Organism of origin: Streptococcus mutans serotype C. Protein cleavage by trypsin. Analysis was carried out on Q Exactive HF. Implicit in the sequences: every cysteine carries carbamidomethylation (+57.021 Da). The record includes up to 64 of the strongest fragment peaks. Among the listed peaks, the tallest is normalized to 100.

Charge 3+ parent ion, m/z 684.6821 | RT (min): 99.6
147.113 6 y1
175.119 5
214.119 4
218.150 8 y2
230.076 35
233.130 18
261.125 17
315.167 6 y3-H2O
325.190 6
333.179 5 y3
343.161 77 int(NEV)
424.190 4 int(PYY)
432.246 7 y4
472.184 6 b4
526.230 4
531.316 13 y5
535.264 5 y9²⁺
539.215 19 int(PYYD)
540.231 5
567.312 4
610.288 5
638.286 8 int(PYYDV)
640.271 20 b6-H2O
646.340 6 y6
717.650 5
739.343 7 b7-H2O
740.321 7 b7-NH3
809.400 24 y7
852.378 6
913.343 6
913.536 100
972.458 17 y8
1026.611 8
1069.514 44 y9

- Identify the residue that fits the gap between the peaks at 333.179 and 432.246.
  A gap of 99.067 fits valine (V), residue mass 99.068.

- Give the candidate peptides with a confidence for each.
  NNNEVSVILPYYDVVDAK
Probability: 0.99

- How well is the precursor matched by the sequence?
  Theoretical m/z = 684.6810, thus error = +1.6 ppm.

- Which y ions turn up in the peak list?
  y1, y2, y3, y4, y5, y6, y7, y8 and y9.

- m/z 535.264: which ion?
  The m/z 535.264 peak is y9²⁺, meaning the last 9 residues (PYYDVVDAK), charge 2+.

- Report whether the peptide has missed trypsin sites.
  No missed sites.